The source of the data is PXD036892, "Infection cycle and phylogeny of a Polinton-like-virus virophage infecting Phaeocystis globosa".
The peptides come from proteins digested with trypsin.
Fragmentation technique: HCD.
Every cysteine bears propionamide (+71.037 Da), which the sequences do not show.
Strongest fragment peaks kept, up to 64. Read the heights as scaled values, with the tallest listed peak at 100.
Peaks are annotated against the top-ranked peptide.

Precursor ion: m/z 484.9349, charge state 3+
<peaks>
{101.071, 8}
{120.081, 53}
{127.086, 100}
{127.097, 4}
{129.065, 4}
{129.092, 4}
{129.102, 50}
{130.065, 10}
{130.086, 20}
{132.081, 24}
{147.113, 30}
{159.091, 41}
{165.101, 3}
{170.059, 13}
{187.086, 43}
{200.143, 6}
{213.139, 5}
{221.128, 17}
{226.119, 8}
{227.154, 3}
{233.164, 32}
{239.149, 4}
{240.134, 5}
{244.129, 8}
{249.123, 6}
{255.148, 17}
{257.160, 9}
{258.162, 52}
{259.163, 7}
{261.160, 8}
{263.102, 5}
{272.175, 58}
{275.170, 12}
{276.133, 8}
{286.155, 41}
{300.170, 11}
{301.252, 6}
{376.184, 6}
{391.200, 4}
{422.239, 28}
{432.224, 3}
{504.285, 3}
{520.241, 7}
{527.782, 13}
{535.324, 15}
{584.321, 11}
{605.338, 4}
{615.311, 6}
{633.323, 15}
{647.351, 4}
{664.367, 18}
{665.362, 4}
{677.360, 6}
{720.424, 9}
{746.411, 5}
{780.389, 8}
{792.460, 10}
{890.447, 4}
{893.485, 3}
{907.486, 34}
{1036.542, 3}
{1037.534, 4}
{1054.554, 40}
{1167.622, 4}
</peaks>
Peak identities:
147.11,y1 +K
275.17,y2 +Q
422.24,y3 +F
535.32,y4 +I
664.37,y5 +E
792.46,y6 +K
907.49,y7 +D
1054.55,y8 +F
527.78,y8^2
584.32,y9^2 +I
677.36,y10^2 +W
286.16,b2 +VW
129.10,y1-H2O
130.09,y1-NH3
257.16,y2-H2O
1036.54,y8-H2O
1037.53,y8-NH3
258.16,a2
233.16,int(IF-CO)
244.13,int(DK)
261.16,int(IF)
263.10,int(FD)
272.18,int(WI-CO)
276.13,int(FQ)
300.17,int(WI)
376.18,int(IFD)
391.20,int(FDK)
520.24,int(FDKE)
101.07,imm(Q)
120.08,imm(F)
159.09,imm(W)
Ranking:
#1 VWIFDKEIFQK: near certain
Calculated monoisotopic mass: 1451.7813 Da
Precursor error: +1.1 ppm
Bonds covered: 10 of 10
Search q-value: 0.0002
Measured neutral mass: 1451.783 Da
Order taken from the database: none